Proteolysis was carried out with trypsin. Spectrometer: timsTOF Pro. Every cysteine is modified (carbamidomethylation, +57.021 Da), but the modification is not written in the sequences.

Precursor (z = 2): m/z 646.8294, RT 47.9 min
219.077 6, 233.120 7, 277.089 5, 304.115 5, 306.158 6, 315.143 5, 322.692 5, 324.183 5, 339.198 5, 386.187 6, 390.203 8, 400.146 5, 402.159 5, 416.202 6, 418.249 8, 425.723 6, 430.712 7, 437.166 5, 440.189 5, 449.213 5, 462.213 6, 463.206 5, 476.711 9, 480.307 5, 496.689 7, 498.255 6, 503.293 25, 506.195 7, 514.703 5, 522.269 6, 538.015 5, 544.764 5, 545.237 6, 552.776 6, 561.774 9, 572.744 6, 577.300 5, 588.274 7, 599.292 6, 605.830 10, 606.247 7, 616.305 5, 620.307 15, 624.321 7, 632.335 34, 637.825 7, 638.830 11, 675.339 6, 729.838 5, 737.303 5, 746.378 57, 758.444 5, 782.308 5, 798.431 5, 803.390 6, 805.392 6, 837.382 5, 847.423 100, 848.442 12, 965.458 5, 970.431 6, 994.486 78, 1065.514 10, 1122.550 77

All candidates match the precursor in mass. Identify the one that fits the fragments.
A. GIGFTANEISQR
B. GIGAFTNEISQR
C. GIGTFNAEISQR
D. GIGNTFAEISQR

Best fit: B
The b and y ions that match come to 7 for A, 9 for B, 6 for C and 7 for D.

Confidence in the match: almost certain, 99%
Annotation:
390.203: y3
503.293: y4
552.776: y10-H2O 2+
561.774: y10 2+
632.335: y5
637.825: parent-H2O 2+
746.378: y6
847.423: y7
994.486: y8
1065.514: y9
1122.550: y10